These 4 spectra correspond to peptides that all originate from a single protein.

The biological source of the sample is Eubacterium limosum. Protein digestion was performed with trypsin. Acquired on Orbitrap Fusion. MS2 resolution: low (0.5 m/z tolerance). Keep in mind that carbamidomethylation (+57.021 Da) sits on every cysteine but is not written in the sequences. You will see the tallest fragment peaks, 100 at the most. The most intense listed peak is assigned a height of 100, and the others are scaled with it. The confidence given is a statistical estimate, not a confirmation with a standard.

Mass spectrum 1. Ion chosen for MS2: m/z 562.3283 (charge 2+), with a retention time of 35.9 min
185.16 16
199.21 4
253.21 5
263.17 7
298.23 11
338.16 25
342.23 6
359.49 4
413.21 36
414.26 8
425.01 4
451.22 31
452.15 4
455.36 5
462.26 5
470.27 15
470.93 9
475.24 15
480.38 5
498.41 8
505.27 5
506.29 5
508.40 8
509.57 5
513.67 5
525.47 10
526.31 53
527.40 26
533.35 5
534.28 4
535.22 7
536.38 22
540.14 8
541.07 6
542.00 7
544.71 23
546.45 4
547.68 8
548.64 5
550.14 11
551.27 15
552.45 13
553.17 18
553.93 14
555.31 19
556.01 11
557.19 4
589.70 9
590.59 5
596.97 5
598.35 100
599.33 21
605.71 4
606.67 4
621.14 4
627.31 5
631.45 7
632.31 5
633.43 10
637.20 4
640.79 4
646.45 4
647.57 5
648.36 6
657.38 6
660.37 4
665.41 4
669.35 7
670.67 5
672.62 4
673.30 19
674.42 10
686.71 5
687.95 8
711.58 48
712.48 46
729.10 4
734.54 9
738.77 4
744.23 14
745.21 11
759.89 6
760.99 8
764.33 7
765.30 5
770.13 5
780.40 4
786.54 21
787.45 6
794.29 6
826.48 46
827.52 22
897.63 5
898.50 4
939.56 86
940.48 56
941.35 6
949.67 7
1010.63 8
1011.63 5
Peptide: LALDIFIYR (very strong, 99%)
Explained peaks: 338.16 y2 | 451.22 y3 | 598.35 y4 | 711.58 y5 | 826.48 y6 | 939.56 y7 | 470.27 y7 2+ | 1010.63 y8 | 185.16 b2 | 298.23 b3 | 413.21 b4 | 526.31 b5 | 673.30 b6 | 786.54 b7 | 949.67 b8 | 508.40 b5-H2O | 553.17 p-H2O 2+ | 414.26 b4 iso1 | 452.15 y3 iso1 | 599.33 y4 iso1 | 674.42 b6 iso1 | 787.45 b7 iso1 | 827.52 y6 iso1 | 940.48 y7 iso1 | 1011.63 y8 iso1

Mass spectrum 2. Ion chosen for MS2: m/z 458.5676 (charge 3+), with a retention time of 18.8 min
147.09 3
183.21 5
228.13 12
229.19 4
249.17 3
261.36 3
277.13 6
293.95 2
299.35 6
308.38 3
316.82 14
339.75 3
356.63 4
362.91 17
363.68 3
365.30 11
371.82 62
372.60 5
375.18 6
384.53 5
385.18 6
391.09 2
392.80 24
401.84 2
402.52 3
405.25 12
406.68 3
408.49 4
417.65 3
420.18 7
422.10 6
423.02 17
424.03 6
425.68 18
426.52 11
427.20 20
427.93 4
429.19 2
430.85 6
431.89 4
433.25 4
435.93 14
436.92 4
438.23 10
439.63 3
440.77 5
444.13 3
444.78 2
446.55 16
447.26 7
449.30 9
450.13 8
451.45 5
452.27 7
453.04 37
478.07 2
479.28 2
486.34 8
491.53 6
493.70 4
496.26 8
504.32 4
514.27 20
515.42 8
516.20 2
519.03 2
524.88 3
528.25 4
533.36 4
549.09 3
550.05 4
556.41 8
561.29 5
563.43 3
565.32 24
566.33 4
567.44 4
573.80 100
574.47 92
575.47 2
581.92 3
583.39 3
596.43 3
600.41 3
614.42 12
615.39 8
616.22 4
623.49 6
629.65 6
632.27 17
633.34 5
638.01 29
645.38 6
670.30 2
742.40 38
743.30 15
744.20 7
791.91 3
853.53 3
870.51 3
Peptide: VKFEQPMETHK (very strong, 99%)
Explained peaks: 147.09 y1 | 385.18 y3 | 514.27 y4 | 645.38 y5 | 742.40 y6 | 371.82 y6 2+ | 870.51 y7 | 435.93 y7 2+ | 573.80 y9 2+ | 638.01 y10 2+ | 425.68 y10 3+ | 228.13 b2 | 375.18 b3 | 504.32 b4 | 632.27 b5 | 316.82 b5 2+ | 365.30 b6 2+ | 614.42 b10 2+ | 496.26 y4-H2O | 362.91 y6-H2O 2+ | 515.42 y4 iso1 | 633.34 b5 iso1 | 743.30 y6 iso1

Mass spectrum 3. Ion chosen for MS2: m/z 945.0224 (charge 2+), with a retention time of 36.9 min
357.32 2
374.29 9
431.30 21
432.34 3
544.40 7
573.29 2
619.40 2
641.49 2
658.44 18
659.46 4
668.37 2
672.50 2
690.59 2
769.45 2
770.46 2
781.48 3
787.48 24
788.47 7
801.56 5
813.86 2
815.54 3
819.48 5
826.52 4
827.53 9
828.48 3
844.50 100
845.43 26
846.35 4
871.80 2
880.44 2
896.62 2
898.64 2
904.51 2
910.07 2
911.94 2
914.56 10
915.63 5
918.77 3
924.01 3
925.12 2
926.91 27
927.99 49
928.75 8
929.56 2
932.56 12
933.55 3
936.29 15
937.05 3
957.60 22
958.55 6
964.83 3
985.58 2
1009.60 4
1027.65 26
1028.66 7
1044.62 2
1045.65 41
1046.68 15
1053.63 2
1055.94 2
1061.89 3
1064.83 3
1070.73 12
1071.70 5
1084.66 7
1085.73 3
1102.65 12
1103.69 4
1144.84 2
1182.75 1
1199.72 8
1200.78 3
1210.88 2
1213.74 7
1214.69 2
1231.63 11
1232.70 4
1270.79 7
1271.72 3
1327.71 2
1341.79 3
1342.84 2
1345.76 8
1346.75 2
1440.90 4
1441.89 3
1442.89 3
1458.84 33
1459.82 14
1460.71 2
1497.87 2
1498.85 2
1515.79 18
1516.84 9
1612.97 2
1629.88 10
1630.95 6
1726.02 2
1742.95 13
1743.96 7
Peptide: FVSLTAAELLGENIGNLK (very strong, 99%)
Explained peaks: 374.29 y3 | 431.30 y4 | 544.40 y5 | 658.44 y6 | 787.48 y7 | 844.50 y8 | 957.60 y9 | 1070.73 y10 | 1199.72 y11 | 1270.79 y12 | 1341.79 y13 | 619.40 b6 | 819.48 b8 | 932.56 b9 | 1045.65 b10 | 1102.65 b11 | 1231.63 b12 | 1345.76 b13 | 1458.84 b14 | 1515.79 b15 | 1629.88 b16 | 1742.95 b17 | 641.49 y6-NH3 | 770.46 y7-NH3 | 826.52 y8-H2O | 827.53 y8-NH3 | 672.50 b7-H2O | 801.56 b8-H2O | 914.56 b9-H2O | 1027.65 b10-H2O | 1084.66 b11-H2O | 1213.74 b12-H2O | 1327.71 b13-H2O | 1440.90 b14-H2O | 1497.87 b15-H2O | 1726.02 b17-NH3 | 936.29 p-H2O 2+ | 432.34 y4 iso1 | 659.46 y6 iso1 | 788.47 y7 iso1 | 828.48 y8-NH3 iso1 | 845.43 y8 iso1 | 915.63 b9-H2O iso1 | 933.55 b9 iso1 | 958.55 y9 iso1 | 1028.66 b10-H2O iso1 | 1046.68 b10 iso1 | 1071.70 y10 iso1 | 1085.73 b11-H2O iso1 | 1103.69 b11 iso1 | 1200.78 y11 iso1 | 1214.69 b12-H2O iso1 | 1232.70 b12 iso1 | 1271.72 y12 iso1 | 1342.84 y13 iso1 | 1346.75 b13 iso1 | 1459.82 b14 iso1 | 1516.84 b15 iso1 | 1630.95 b16 iso1 | 1743.96 b17 iso1

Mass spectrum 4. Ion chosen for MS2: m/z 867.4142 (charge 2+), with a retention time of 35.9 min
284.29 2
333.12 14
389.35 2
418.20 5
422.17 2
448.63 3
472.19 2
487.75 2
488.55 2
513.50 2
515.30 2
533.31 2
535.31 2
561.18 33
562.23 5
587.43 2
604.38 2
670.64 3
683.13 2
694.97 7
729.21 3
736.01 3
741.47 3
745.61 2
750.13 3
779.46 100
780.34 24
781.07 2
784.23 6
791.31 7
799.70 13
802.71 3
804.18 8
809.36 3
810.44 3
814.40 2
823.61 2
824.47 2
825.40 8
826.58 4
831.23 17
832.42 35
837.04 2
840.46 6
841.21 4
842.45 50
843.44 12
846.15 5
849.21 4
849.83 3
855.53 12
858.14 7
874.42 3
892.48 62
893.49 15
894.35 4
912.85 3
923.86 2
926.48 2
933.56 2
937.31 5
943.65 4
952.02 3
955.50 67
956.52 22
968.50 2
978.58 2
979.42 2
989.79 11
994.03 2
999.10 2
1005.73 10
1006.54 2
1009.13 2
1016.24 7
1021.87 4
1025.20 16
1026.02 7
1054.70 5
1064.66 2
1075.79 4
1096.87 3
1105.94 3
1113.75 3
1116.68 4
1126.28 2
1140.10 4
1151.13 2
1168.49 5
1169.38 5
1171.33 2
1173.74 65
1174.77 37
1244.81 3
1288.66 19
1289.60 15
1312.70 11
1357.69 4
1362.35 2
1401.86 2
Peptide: CGDIDPAIIPFLCDK (very strong, 99%)
Explained peaks: 422.17 y3 | 535.31 y4 | 779.46 y6 | 892.48 y7 | 1005.73 y8 | 1173.74 y10 | 1288.66 y11 | 333.12 b3 | 561.18 b5 | 842.45 b8 | 955.50 b9 | 1312.70 b12 | 874.42 y7-H2O | 824.47 b8-H2O | 418.20 a4 | 533.31 a5 | 562.23 b5 iso1 | 780.34 y6 iso1 | 843.44 b8 iso1 | 893.49 y7 iso1 | 956.52 b9 iso1 | 1006.54 y8 iso1 | 1174.77 y10 iso1 | 1289.60 y11 iso1

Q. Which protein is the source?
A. Acetate kinase (ackA, A0AAC9QVB0).

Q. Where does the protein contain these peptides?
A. VKFEQPMETHK (51-61), FVSLTAAELLGENIGNLK (186-203), CGDIDPAIIPFLCDK (242-256), LALDIFIYR (299-307).

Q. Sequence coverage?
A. They cover 13% of the protein, 53 of its 396 residues.